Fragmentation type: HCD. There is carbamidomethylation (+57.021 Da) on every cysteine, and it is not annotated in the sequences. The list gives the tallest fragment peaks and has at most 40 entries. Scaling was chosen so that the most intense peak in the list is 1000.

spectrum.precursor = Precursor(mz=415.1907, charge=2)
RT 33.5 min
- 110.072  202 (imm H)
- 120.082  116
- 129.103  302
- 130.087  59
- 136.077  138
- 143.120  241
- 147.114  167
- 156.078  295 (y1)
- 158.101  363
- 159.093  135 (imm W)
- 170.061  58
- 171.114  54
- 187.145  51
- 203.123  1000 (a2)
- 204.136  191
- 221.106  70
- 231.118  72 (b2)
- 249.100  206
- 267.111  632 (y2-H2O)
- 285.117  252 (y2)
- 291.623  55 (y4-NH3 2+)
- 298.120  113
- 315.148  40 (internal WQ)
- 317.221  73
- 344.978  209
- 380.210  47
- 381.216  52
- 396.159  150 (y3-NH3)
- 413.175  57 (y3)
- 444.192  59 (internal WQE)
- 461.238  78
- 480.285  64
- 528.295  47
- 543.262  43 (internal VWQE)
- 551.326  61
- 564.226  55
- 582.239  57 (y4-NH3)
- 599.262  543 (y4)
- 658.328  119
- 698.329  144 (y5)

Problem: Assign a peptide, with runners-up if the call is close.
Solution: MVWQEH [secure, 98%]